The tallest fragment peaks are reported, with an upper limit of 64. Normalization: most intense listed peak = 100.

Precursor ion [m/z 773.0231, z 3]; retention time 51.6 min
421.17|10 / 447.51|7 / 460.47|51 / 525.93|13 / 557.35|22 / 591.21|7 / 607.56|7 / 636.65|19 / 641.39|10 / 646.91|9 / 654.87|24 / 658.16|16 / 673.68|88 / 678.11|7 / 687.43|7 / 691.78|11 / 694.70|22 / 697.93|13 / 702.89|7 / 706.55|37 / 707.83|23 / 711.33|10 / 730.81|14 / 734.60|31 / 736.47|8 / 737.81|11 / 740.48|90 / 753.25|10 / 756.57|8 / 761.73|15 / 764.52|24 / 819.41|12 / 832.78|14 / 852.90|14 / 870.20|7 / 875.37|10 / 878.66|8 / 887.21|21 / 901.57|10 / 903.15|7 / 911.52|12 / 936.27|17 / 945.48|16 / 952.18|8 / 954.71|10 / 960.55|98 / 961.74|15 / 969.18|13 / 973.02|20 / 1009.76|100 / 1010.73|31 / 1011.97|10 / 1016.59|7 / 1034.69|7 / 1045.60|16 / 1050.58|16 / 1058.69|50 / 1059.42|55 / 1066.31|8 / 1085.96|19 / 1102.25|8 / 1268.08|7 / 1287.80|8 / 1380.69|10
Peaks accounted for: {"447.51": "b4", "460.47": "y4", "525.93": "y9++", "557.35": "y5", "646.91": "y11++", "673.68": "y16+++", "694.70": "y6", "706.55": "y17+++", "711.33": "y12++", "740.48": "p-H3PO4+++", "852.90": "y14++", "887.21": "y15-H3PO4++", "901.57": "y8-H2O", "936.27": "y15++", "960.55": "y16-H3PO4++", "973.02": "b16++", "1009.76": "y16++", "1050.58": "y9", "1059.42": "y17++", "1085.96": "b18++"}
Ranking:
- SIVFS[Phospho]S[Phospho]DEELMPKHPSILK (confident, 98%)
PTMs: phosphorylation on S5 and phosphorylation on S6
Chemical formula: C97H159N23O36P2S
Calculated monoisotopic mass: 2316.0514 Da
Mass error: -1.7 ppm
Share of listed intensity explained: 56%
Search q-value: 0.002

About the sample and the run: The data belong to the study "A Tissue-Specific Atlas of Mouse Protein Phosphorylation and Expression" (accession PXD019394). This sample is of Mus musculus origin. Sample conditions: run type: fraction series; material: testis; extract: phosphopeptides, SCX-IMAC enrichment; fraction: 9. The digesting enzyme was trypsin. Instrument = LTQ Orbitrap; fragmentation = CID. Fragment m/z values are accurate only to about 0.5.